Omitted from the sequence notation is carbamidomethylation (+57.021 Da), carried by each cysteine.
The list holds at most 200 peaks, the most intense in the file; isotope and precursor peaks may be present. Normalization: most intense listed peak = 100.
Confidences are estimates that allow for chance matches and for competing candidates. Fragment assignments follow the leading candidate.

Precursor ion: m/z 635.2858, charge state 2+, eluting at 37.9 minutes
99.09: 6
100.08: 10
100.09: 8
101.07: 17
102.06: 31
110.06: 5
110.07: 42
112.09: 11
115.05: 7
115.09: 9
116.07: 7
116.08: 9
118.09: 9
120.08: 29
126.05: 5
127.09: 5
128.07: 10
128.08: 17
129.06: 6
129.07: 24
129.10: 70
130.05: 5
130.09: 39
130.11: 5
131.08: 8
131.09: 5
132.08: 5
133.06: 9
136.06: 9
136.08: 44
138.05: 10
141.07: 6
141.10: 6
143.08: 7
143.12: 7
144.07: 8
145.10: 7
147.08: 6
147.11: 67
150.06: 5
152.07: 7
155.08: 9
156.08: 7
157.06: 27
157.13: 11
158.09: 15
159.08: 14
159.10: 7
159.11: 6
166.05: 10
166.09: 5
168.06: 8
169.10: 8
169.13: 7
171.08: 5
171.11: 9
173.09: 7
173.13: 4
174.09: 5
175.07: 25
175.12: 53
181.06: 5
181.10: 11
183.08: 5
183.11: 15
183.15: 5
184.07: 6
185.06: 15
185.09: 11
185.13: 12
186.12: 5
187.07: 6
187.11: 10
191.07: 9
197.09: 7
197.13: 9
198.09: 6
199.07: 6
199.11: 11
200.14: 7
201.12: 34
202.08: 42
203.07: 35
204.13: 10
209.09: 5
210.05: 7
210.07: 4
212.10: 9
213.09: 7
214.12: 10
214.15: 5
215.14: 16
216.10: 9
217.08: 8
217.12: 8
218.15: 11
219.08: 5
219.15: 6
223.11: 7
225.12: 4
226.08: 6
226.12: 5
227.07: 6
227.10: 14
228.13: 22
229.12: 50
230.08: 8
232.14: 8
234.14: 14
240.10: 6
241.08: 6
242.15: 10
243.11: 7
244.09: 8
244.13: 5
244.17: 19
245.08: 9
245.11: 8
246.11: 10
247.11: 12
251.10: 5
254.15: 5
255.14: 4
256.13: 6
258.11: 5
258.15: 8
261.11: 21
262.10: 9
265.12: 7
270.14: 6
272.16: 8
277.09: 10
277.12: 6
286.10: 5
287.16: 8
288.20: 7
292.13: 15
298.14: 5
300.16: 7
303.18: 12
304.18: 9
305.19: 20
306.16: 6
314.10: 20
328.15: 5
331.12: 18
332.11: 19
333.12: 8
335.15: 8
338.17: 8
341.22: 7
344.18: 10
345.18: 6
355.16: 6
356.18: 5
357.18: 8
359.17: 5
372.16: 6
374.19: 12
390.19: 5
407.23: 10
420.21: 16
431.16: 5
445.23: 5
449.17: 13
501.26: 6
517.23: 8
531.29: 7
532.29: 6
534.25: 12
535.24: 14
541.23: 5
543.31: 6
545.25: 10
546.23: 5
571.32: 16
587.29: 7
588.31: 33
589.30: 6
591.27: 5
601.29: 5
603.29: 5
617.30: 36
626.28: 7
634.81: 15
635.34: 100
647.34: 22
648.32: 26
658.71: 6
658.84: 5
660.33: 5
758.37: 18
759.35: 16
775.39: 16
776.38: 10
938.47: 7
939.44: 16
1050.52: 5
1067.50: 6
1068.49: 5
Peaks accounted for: 147.11 [y1], 218.15 [y2], 305.19 [y3], 420.21 [y4], 535.24 [y5], 648.32 [y6], 776.38 [y7], 939.44 [y8], 1068.49 [y9], 202.08 [b2], 331.12 [b3], 129.10 [y1-18], 130.09 [y1-17], 200.14 [y2-18], 201.12 [y2-17], 517.23 [y5-18], 758.37 [y7-18], 759.35 [y7-17], 184.07 [b2-18], 185.06 [b2-17], 314.10 [b3-17], 174.09 [a2], 626.28 [parent-18^2], 357.18 [int(QID)], 101.07 [imm Q], 102.06 [imm E], 136.08 [imm Y], 130.11 [y1-18 M+1]
Candidate peptides:
#1 SNEYQIDDSAK	99%
Molecular formula: C52H80N14O23
Protein match: Guanine nucleotide-binding protein alpha-7 subunit (gpa-7, Q21917)
Protein positions: 142-152
Precursor neutral mass: 1268.557 Da
Stretches of unproven order: S1-N2

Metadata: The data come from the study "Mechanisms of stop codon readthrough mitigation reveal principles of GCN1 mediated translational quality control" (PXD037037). Species in the dataset: Caenorhabditis elegans and Homo sapiens. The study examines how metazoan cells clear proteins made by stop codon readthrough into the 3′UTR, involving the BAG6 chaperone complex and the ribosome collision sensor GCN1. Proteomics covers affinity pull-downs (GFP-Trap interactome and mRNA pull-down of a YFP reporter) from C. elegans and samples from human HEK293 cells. Peptides were produced with trypsin as the protease. Mass spectrometer: Q Exactive HF. Fragmentation method: HCD.